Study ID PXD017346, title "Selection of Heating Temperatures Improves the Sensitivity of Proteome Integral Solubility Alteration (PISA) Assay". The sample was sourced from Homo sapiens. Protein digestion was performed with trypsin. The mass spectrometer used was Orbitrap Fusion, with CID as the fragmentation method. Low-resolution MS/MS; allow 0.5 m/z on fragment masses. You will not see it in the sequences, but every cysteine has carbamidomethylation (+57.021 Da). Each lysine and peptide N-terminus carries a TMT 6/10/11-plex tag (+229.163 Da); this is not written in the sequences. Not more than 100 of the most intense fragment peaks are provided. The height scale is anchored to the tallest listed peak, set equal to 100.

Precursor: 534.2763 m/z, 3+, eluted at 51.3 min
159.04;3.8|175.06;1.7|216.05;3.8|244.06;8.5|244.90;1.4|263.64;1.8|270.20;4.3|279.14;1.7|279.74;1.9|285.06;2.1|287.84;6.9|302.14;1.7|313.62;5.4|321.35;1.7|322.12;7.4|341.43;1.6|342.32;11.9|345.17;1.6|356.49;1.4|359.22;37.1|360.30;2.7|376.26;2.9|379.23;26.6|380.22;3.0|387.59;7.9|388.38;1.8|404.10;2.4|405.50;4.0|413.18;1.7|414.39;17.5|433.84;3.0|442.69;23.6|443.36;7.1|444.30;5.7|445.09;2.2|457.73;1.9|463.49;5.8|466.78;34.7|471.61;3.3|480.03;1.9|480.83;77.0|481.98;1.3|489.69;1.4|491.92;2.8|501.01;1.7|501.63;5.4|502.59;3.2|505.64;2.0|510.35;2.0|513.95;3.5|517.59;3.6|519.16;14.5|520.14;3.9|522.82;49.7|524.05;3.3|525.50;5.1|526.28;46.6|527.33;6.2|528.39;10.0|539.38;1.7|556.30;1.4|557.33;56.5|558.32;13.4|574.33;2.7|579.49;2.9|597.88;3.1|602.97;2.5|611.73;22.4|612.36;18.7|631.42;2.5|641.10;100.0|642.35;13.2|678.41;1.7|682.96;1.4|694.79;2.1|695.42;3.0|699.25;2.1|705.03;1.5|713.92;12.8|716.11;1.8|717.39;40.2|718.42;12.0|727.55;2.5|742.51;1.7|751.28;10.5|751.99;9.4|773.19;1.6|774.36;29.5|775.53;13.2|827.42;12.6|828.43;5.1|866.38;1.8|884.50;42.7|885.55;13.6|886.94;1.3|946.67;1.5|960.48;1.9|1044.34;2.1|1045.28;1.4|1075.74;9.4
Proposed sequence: LTICGWDFGFR - 0.99
Modifications: only the fixed ones | Elemental formula: C72[13C]4H110N17[15N]O18S | Explained intensity: 59% | Cleavages seen: 9 of 10 | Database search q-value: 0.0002 | Stretches of unproven order: L1-T2
Labelled peaks: 159.04 -> Imm-W, 322.12 -> y2+, 359.22 -> b4++, 379.23 -> y3+, 380.22 -> y3+ M+1, 414.39 -> y6++, 442.69 -> y7++, 480.83 -> b6++, 522.82 -> y8++, 526.28 -> y4+, 527.33 -> y4+ M+1, 528.39 -> parent-H2O+++, 557.33 -> b3+, 558.32 -> b3+ M+1, 579.49 -> y9++, 611.73 -> b8++, 713.92 -> b10++, 717.39 -> b4+, 718.42 -> b4+ M+1, 774.36 -> b5+, 775.53 -> b5+ M+1, 827.42 -> y6+, 828.43 -> y6+ M+1, 884.50 -> y7+, 885.55 -> y7+ M+1, 1044.34 -> y8+, 1045.28 -> y8+ M+1